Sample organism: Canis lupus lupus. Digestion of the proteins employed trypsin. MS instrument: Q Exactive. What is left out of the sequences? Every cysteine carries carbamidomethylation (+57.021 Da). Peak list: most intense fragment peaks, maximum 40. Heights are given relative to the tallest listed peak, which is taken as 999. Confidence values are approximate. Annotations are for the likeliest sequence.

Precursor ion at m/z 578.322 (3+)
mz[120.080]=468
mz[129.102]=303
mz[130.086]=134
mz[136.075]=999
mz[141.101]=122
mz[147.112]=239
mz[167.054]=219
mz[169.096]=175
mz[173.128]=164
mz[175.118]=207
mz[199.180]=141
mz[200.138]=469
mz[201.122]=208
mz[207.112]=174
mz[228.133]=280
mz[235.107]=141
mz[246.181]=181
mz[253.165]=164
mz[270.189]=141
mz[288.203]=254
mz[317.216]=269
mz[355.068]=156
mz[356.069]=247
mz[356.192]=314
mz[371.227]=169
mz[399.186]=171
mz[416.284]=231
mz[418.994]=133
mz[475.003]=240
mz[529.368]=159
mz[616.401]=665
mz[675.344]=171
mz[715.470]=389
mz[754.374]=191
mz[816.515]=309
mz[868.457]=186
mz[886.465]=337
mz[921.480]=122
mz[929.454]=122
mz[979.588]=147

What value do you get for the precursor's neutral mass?
The value is 1731.944 Da, the product of (m/z − 1.00728) and 3.

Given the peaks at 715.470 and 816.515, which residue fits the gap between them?
With a residue mass of 101.048, threonine (T) matches the gap of 101.045.

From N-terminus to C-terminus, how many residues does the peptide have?
It contains 16 residues.

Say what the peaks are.
m/z 129.102: y1-H2O
m/z 130.086: y1-NH3
m/z 136.075: Y immonium
m/z 141.101: internal PA-CO
m/z 147.112: y1
m/z 169.096: internal PA
m/z 173.128: internal TV-CO
m/z 200.138: a2
m/z 201.122: internal TV
m/z 228.133: b2
m/z 246.181: y2
m/z 317.216: y3
m/z 356.192: b3
m/z 371.227: internal SLVA
m/z 399.186: internal PATE
m/z 416.284: y4
m/z 529.368: y5
m/z 616.401: y6
m/z 715.470: y7
m/z 754.374: b7
m/z 816.515: y8
m/z 979.588: y9

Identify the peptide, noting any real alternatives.
NLQPATEYTVSLVAVK, probability 0.99

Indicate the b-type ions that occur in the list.
b2, b3 and b7.